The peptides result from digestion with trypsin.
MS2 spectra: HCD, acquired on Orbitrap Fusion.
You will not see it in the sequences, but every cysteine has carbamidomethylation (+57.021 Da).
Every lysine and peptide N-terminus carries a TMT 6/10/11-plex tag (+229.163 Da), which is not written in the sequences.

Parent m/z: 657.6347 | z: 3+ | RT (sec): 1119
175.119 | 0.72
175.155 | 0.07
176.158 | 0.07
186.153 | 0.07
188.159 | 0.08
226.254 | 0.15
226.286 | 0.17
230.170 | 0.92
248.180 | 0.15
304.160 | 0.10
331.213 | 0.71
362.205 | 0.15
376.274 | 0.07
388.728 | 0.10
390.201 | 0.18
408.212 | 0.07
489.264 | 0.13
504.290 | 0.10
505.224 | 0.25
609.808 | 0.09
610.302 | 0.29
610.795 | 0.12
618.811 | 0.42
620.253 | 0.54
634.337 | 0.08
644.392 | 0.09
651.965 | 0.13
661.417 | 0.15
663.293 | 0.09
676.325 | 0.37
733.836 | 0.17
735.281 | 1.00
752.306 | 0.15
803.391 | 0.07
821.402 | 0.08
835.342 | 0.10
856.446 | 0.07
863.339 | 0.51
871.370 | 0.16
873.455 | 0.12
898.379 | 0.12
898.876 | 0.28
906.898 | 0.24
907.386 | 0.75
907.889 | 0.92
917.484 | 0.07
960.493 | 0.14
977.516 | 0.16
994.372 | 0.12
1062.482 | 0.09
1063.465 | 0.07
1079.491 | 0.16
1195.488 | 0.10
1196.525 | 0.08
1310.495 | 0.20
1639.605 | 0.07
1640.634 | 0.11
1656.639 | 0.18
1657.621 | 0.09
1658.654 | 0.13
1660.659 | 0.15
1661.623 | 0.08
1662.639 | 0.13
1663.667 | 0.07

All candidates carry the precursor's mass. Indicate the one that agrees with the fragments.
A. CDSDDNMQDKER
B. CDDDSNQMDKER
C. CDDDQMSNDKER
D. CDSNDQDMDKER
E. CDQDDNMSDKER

Candidate C. b and y ions matched in the spectrum: 9 for A, 13 for B, 16 for C, 9 for D and 10 for E.

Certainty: 99%
Matched peaks: {"735.281": "b4", "230.170": "cleaved tag", "175.119": "y1", "331.213": "y3 2+", "620.253": "b3", "863.339": "b5", "618.811": "y8 2+", "676.325": "y9 2+", "610.302": "y8-NH3 2+", "505.224": "b2", "390.201": "b1", "733.836": "y10 2+", "977.516": "y6", "661.417": "y3", "362.205": "a1", "960.493": "y6-NH3", "489.264": "y6 2+", "651.965": "parent-NH3 3+", "873.455": "y5-NH3", "994.372": "b6", "388.728": "y4 2+", "835.342": "a5", "304.160": "y2", "609.808": "y8-H2O 2+", "644.392": "y3-NH3"}